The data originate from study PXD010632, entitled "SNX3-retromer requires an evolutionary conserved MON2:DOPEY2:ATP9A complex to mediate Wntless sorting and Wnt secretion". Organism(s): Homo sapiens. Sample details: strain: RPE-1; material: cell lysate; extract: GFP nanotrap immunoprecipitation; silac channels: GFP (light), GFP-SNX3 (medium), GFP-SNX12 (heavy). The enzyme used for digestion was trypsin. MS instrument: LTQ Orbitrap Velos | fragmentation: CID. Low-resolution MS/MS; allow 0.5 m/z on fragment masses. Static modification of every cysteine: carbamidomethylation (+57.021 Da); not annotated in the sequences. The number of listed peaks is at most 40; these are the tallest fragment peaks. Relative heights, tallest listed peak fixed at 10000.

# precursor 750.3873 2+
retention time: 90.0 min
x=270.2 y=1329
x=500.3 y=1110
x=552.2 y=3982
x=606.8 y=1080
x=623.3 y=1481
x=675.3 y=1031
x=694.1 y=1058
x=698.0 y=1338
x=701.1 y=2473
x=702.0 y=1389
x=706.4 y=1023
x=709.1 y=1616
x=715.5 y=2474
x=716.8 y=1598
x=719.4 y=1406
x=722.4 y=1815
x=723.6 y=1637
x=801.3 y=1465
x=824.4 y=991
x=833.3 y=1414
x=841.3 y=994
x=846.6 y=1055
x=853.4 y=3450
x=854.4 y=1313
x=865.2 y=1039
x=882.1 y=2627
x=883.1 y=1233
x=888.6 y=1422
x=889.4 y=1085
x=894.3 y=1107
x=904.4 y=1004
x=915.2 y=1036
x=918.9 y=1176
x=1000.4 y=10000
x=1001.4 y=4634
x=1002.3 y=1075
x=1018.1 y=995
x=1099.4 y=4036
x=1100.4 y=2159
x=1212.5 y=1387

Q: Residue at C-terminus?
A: Lysine (K).

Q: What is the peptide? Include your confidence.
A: SSILVFDDAPHYK[Label:13C(6)15N(2)] (confident, 99%)

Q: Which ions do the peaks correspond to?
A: b3-H2O at 270.2, b5 at 500.3, y4 at 552.2, y10 2+ at 606.8, y5 at 623.3, y7 at 853.4, y7 isotope at 854.4, y8 at 1000.4, y8 isotope at 1001.4, y9 at 1099.4, y9 isotope at 1100.4, y10 at 1212.5

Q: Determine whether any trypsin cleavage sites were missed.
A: No missed sites.

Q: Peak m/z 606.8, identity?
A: mz=606.8; ion=y10 2+; description=the last 10 residues (LVFDDAPHYK), charge 2+

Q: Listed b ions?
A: b5.

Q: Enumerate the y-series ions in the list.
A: y4, y5, y7, y8, y9 and y10.